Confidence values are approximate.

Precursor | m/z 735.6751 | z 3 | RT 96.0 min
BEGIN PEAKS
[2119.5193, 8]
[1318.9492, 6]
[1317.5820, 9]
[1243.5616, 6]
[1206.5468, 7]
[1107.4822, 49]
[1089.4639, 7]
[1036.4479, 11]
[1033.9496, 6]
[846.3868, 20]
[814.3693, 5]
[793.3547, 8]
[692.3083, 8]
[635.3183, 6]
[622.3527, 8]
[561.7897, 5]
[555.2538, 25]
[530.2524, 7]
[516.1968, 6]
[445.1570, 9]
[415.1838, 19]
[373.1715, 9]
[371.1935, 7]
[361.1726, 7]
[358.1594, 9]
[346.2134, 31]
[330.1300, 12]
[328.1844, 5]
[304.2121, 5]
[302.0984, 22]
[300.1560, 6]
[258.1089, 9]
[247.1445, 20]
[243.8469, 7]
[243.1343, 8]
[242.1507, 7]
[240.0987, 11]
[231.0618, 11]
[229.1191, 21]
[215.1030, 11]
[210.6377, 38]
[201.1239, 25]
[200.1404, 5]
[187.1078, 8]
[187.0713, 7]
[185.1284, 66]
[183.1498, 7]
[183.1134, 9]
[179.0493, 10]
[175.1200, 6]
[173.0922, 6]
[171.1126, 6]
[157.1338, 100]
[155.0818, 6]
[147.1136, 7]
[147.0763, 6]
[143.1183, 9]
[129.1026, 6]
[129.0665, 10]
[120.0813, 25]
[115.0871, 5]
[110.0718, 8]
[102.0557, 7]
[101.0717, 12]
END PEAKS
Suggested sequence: LADDVDLEQVANETHGHVGAD - near certain
Modifications: none; Formula: C91H141N27O37; Calculated monoisotopic mass: 2203.9982 Da; Matched intensity: 67%; Cleavages seen: 11 of 20; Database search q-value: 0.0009; Source protein: Transitional endoplasmic reticulum ATPase (VCP, P55072); Protein positions: 390-410; Taxon: Homo sapiens; Specificity: one end was not made by the enzyme
Explained peaks:
  361.17 y4
  555.25 y6 +GH
  692.31 y7 +H
  793.35 y8 +T
  1036.45 y10 +NE
  1107.48 y11 +A
  1206.55 y12 +V
  846.39 y16²⁺
  185.13 b2 +LA
  300.16 b3 +D
  415.18 b4 +D
  187.07 y2-H2O
  1089.46 y11-H2O
  1317.58 y13-NH3
  157.13 a2
  129.07 GA internal
  143.12 VA-CO internal
  171.11 VA internal
  187.11 DV-CO internal
  201.12 DL-CO internal
  215.10 DV internal
  229.12 DL internal
  231.06 DD internal
  240.10 EQ-H2O internal
  243.13 LE internal
  258.11 EQ internal
  302.10 ADD internal
  330.13 DDV internal
  358.16 DLE internal
  371.19 LEQ internal
  445.16 DDVD internal
  101.07 Q immonium
  102.06 E immonium
  110.07 H immonium

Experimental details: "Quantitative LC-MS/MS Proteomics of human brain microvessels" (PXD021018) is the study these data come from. Biological source: Homo sapiens. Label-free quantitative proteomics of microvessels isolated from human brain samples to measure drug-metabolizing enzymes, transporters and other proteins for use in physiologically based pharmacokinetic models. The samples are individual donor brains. Brain microvessel protein solubilised with sodium deoxycholate, FASP digestion with Lys-C and trypsin, C18 desalting; 180 min reversed-phase gradient on UltiMate 3000 nanoLC coupled to Q Exactive HF, positive mode data-dependent acquisition. Enzyme used for proteolysis: trypsin. MS2 spectra: HCD, acquired on Q Exactive HF.